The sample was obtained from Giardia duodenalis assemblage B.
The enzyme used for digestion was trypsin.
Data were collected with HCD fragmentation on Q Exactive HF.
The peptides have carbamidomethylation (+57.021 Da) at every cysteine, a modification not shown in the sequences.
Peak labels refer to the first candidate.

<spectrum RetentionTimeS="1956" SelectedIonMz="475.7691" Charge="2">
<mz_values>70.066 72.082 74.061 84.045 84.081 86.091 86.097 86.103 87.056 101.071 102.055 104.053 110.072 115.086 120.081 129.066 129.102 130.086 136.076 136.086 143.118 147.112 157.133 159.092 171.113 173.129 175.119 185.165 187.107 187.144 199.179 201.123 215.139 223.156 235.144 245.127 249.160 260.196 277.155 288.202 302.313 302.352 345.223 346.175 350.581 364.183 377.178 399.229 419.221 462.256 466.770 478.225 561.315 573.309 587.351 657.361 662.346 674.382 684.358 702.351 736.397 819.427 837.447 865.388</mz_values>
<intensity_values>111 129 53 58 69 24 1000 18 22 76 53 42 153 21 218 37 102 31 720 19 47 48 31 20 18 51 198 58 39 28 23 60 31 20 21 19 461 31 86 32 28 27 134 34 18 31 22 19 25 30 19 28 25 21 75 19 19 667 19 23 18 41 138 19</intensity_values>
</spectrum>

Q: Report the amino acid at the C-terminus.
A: R (arginine).

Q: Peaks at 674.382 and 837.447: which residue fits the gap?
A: The residue mass of tyrosine (Y) is 163.063, which matches the gap of 163.065.

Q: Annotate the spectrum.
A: [(175.119, "y1+ +R"), (288.202, "y2+ +I"), (345.223, "y3+ +G"), (587.351, "y5+ +LE"), (674.382, "y6+ +S"), (837.447, "y7+ +Y"), (419.221, "y7++"), (277.155, "b2+ +LY"), (364.183, "b3+ +S"), (657.361, "y6-NH3+"), (819.427, "y7-H2O+"), (346.175, "b3-H2O+"), (249.160, "a2+"), (466.770, "p-H2O++"), (143.118, "int. GI-CO"), (171.113, "int. GI"), (173.129, "int. SL-CO"), (201.123, "int. SL"), (84.045, "imm(E-H2O)"), (86.097, "imm(L/I)"), (102.055, "imm(E)"), (136.076, "imm(Y)")]

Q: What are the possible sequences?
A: LYSLEGIR, probability 0.99

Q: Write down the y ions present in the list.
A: y1, y2, y3, y5, y6 and y7.